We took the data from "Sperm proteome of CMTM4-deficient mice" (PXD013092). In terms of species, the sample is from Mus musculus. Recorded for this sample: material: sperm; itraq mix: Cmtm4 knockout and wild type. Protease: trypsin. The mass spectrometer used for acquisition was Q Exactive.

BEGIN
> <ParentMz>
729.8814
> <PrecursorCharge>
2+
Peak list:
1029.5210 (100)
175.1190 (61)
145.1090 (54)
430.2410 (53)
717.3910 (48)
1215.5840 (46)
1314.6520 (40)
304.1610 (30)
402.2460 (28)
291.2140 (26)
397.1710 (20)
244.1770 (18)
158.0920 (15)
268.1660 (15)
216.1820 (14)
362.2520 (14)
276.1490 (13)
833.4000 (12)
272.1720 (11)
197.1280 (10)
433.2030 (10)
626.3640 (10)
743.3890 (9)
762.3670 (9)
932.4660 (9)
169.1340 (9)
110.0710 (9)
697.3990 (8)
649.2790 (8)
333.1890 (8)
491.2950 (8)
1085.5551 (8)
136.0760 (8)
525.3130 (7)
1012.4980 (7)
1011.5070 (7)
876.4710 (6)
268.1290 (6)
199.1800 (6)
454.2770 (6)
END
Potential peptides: {"(itraq4)-VGEPVALSEEER": "99%"}
Mods: an iTRAQ 4-plex tag on the N-terminus; Molecular formula: C59[13C]3H103N16[15N]O23; Theoretical neutral mass: 1457.7484 Da; Error: -0.1 ppm; Share of listed intensity explained: 68%; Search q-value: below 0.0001; From protein: Splicing factor 3B subunit 2 (Sf3b2, Q3UJB0); Stretches of unproven order: G2-E3, S8-E9
Annotated peaks: whole tag (145.1090) | y1-NH3 (158.0920) | int(PV-CO) (169.1340) | y1 (175.1190) | int(PV) (197.1280) | a1 (216.1820) | b1 (244.1770) | int(PVA) (268.1660) | y2 (304.1610) | a3 (402.2460) | b3 (430.2410) | y3 (433.2030) | b5 (626.3640) | y5 (649.2790) | b6 (697.3990) | y6 (762.3670) | y7 (833.4000) | y8 (932.4660) | y9-H2O (1011.5070) | y9-NH3 (1012.4980) | y9 (1029.5210) | y11 (1215.5840)